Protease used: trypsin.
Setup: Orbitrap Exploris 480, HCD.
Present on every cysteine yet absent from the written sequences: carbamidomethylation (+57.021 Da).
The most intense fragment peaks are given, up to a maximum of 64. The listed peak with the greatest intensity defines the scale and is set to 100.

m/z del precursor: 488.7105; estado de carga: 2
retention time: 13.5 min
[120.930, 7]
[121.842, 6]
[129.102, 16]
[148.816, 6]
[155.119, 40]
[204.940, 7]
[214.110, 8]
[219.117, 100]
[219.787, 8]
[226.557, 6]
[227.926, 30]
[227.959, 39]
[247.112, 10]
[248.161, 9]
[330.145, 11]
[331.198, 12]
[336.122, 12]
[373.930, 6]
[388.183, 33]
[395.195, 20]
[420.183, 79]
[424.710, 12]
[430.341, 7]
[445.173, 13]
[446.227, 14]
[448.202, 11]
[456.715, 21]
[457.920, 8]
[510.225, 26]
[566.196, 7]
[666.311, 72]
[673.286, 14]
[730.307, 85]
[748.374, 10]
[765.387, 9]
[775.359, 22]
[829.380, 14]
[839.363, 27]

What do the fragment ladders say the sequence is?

Precursor record: m/z 488.7105 | charge 2+ | neutral mass 975.406 Da.

Series: y; read from: C-terminus; start: water plus a proton (19.018):
y2 248.161: +229.143 = a gap (could be K + T, in either order)
y3 395.195: +147.034 = M(+15.99)
y4 510.225: +115.030 = D
y5 673.286: +163.061 = Y
y6 730.307: +57.021 = G
y7 829.380: +99.073 = V
From the last y ion to the whole peptide (MH+): 147.03 = M(+15.99)

Partial sequence: M(ox)VGYDM(ox)[gap 229.143].

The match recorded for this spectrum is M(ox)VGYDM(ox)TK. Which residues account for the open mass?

TK weighs 229.143, for the gap of 229.143.
Calculated mass 975.404 Da; observed 975.406 Da.

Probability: 0.99
Explained peaks:
| m/z | ion |
|---|---|
| 129.102 | y1-H2O |
| 219.117 | a2 |
| 247.112 | b2 |
| 248.161 | y2 |
| 331.198 | y3-CH4SO |
| 336.122 | int. GYD |
| 395.195 | y3 |
| 446.227 | y4-CH4SO |
| 510.225 | y4 |
| 666.311 | y6-CH4SO |
| 673.286 | y5 |
| 730.307 | y6 |
| 829.380 | y7 |